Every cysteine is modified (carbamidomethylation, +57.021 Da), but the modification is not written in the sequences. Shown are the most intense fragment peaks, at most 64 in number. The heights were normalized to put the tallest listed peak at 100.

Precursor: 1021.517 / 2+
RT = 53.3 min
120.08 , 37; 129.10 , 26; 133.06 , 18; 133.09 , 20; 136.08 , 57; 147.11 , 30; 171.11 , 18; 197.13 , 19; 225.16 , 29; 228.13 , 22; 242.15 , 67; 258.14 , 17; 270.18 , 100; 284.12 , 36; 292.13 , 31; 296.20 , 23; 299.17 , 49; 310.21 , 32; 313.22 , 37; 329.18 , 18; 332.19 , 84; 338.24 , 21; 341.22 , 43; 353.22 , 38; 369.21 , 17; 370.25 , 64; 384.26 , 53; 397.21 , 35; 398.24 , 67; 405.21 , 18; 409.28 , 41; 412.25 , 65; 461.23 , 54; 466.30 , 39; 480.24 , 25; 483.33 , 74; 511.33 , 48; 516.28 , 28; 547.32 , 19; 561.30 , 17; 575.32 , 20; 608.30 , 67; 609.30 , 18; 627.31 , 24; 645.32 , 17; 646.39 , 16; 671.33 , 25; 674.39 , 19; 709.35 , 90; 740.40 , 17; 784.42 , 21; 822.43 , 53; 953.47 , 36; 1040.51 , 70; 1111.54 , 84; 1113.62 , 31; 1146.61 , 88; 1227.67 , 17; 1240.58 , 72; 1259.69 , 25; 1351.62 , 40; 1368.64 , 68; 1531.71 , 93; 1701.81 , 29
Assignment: VGLAGLYQEASMLTFEGQK
Match confidence: almost certain
PTMs: none
Formula: C91H144N22O29S
Matched intensity: 64%
Bonds covered: 15 of 18
Observed mass: 2041.019 Da
Residues whose order the peaks leave open: V1-L3, G17-Q18
Peaks accounted for:
120.08 , 37 "F immonium"; 129.10 , 26 "a2"; 133.06 , 18 "?"; 133.09 , 20 "?"; 136.08 , 57 "Y immonium"; 147.11 , 30 "y1"; 171.11 , 18 "internal GL"; 197.13 , 19 "?"; 225.16 , 29 "?"; 228.13 , 22 "?"; 242.15 , 67 "internal GLA"; 258.14 , 17 "y2-NH3"; 270.18 , 100 "b3"; 284.12 , 36 "?"; 292.13 , 31 "internal YQ"; 296.20 , 23 "?"; 299.17 , 49 "internal GLAG"; 310.21 , 32 "?"; 313.22 , 37 "a4"; 329.18 , 18 "?"; 332.19 , 84 "y3"; 338.24 , 21 "?"; 341.22 , 43 "b4"; 353.22 , 38 "?"; 369.21 , 17 "?"; 370.25 , 64 "a5"; 384.26 , 53 "?"; 397.21 , 35 "?"; 398.24 , 67 "b5"; 405.21 , 18 "?"; 409.28 , 41 "?"; 412.25 , 65 "?"; 461.23 , 54 "y4"; 466.30 , 39 "?"; 480.24 , 25 "?"; 483.33 , 74 "a6"; 511.33 , 48 "b6"; 516.28 , 28 "?"; 547.32 , 19 "?"; 561.30 , 17 "?"; 575.32 , 20 "?"; 608.30 , 67 "y5"; 609.30 , 18 "?"; 627.31 , 24 "?"; 645.32 , 17 "?"; 646.39 , 16 "a7"; 671.33 , 25 "?"; 674.39 , 19 "b7"; 709.35 , 90 "y6"; 740.40 , 17 "?"; 784.42 , 21 "?"; 822.43 , 53 "y7"; 953.47 , 36 "y8"; 1040.51 , 70 "y9"; 1111.54 , 84 "y10"; 1113.62 , 31 "?"; 1146.61 , 88 "?"; 1227.67 , 17 "?"; 1240.58 , 72 "y11"; 1259.69 , 25 "?"; 1351.62 , 40 "y12-NH3"; 1368.64 , 68 "y12"; 1531.71 , 93 "y13"; 1701.81 , 29 "y15"

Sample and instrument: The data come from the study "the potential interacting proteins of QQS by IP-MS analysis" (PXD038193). Taxon: Arabidopsis thaliana. Recorded for this sample: material: anthers; time: flower stage 12-15; genotype: QQS overexpression (35S:QQS-Flag); extract: anti-FLAG immunoprecipitation. Digestion was done with trypsin. Acquisition: HCD on LTQ.